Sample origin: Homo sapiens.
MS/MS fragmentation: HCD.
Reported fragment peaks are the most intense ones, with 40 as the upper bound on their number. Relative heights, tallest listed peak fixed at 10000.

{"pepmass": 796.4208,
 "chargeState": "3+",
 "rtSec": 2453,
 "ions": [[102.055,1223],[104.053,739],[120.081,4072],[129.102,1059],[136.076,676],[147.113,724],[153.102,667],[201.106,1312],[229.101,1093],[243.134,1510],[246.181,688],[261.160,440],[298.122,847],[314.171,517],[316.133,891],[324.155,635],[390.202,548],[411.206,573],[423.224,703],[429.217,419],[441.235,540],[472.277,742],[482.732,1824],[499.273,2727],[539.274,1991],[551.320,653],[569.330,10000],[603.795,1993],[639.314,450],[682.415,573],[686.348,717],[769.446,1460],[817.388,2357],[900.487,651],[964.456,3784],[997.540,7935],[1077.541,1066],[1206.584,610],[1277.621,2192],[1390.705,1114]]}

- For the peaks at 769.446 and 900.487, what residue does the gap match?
  The gap amounts to 131.041; the matching residue is methionine (M) at residue mass 131.040.

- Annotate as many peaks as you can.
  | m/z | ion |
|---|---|
| 147.113 | y1+ +K |
| 246.181 | y2+ +V |
| 472.277 | y4+ +PE |
| 569.330 | y5+ +P |
| 682.415 | y6+ +I |
| 769.446 | y7+ +S |
| 900.487 | y8+ +M |
| 997.540 | y9+ +P |
| 499.273 | y9++ |
| 686.348 | b8+ |
| 817.388 | b9+ +M |
| 964.456 | b10+ +F |
| 482.732 | b10++ |
| 1077.541 | b11+ +L |
| 539.274 | b11++ |
| 1206.584 | b12+ +E |
| 603.795 | b12++ |
| 1277.621 | b13+ +A |
| 639.314 | b13++ |
| 1390.705 | b14+ +I |
| 129.102 | y1-H2O+ |
| 551.320 | y5-H2O+ |
| 201.106 | int PM-CO |
| 229.101 | int PM |
| 243.134 | int LE |
| 261.160 | int FL |
| 298.122 | int PMS-H2O |
| 314.171 | int LEA |
| 316.133 | int PMS |
| 324.155 | int PPE |
| 390.202 | int FLE |
| 423.224 | int PPEV |
| 429.217 | int IPMS |
| 102.055 | immonium E |
| 104.053 | immonium M |
| 120.081 | immonium F |

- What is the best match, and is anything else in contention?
  KGTEAAGAMFLEAIPMSIPPEVK
Conf.: 0.99

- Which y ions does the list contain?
  y1, y2, y4, y5, y6, y7, y8 and y9.

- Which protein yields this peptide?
  Alpha-1-antitrypsin (SERPINA1, P01009), residues 367 to 389.

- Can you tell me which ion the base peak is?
  The annotation at m/z 569.330 is y5+, which stands for the last 5 residues (PPEVK), charge 1+.